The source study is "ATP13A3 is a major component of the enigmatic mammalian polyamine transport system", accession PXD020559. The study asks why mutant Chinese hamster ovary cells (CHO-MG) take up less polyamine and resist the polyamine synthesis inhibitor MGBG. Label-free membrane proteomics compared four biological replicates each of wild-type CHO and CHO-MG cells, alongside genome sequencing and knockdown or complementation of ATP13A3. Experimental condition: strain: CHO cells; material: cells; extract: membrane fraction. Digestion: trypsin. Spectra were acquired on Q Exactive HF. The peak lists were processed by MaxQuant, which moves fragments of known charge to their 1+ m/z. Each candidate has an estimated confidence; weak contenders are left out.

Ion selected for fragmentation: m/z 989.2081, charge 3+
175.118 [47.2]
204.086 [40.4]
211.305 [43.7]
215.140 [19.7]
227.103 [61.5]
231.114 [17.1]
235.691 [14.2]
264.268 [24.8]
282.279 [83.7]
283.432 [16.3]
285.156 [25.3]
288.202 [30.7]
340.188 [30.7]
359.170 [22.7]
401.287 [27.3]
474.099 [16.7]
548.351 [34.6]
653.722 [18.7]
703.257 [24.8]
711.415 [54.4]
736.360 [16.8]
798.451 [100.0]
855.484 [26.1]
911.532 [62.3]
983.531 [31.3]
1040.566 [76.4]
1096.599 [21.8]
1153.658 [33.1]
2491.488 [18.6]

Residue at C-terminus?
Arginine (R).

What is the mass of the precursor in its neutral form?
2964.602 Da, i.e. (m/z − 1.00728) × 3.

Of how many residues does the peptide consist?
27 residues.

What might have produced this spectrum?
1) MVGQVLGAVGALPEIFTELEISYFLLR | 0.99

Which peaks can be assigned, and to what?
798.451  y6
1040.566  y8
911.532  y7
227.103  int(PE)
711.415  y5
175.118  y1
548.351  y4
1153.658  y9
983.531  b11
340.188  int(LPE)
288.202  y2
401.287  y3
855.484  b9
285.156  int(VGQ)
1096.599  b12
231.114  b2

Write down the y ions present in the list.
y1, y2, y3, y4, y5, y6, y7, y8 and y9.

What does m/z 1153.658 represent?
Ion y9 is the peak at m/z 1153.658: the last 9 residues (LEISYFLLR), charge 1+.

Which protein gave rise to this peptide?
protein-synthesizing GTPase (Eif2s3, G3HQ45), residues 353 to 379; it is shared, with other genes numbering 1.

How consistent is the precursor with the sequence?
Calculation gives m/z 989.2084, hence an error of -0.3 ppm.